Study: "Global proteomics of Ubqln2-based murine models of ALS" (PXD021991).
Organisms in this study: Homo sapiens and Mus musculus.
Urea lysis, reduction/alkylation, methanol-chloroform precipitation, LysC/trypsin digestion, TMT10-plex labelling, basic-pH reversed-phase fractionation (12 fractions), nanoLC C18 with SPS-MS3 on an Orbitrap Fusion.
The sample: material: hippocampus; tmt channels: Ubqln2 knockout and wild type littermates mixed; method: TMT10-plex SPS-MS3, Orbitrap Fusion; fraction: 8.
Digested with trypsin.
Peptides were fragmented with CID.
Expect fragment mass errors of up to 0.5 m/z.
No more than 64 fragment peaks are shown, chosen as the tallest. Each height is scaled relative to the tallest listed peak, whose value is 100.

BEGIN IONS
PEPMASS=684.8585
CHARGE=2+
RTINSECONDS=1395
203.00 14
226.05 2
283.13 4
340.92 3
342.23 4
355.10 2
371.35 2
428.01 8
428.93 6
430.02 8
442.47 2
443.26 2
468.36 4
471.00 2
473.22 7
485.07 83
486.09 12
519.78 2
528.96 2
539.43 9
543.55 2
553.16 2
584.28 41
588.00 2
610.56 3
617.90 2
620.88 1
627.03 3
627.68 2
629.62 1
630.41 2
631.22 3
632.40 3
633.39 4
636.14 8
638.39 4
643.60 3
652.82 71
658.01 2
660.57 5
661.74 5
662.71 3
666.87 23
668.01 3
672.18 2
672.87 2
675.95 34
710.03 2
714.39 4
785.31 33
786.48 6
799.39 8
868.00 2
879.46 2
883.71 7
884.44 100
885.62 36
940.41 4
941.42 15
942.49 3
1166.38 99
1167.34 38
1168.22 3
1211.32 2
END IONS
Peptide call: [TMT6plex]-AGAGGGGGAVGPQPS [99%]
Modified residues: a TMT 6/10/11-plex tag on the N-terminus
Matched intensity: 67%
Bonds covered: 6 of 14
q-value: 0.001
Source protein: Centromere protein V (Cenpv, Q9CXS4)
Species: Mus musculus
Measured neutral mass: 1367.702 Da
Ion assignments:
884.44,b10
1166.38,b13
485.07,y5
584.28,y6
1167.34,b13 iso1
885.62,b10 iso1
675.95,prec-H2O^2
785.31,b9
941.42,b11
203.00,y2
428.01,y4
786.48,b9 iso1
940.41,y12
714.39,b8
942.49,b11 iso1